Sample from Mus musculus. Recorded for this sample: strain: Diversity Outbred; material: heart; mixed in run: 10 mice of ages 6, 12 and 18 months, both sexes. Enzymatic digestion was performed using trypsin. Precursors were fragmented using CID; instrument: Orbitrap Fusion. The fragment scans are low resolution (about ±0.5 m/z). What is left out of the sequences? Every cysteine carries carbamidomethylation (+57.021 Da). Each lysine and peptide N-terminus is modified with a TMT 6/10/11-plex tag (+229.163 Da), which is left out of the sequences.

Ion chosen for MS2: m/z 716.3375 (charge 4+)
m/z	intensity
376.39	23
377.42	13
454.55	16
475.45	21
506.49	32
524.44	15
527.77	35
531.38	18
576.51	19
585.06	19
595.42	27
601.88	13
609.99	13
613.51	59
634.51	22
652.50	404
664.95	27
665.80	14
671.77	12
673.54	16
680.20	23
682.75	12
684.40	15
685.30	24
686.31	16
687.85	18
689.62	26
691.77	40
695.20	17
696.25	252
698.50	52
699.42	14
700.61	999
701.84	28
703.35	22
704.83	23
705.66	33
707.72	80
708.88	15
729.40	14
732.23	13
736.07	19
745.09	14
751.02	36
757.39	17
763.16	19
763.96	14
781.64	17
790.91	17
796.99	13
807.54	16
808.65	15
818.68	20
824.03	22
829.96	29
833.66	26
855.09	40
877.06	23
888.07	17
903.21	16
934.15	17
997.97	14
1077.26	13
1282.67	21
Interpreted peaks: b4+ (613.51); b4-H2O+ (595.42); y15++ (877.06); y1+ (376.39); y5-NH3+ (703.35); y2+ (475.45)
Best match: APNTPASGANGDGSM(+15.99)SQTQSGSTVK with a calcium ion in place of two protons (+37.947 Da) (unlocalised) (0.35)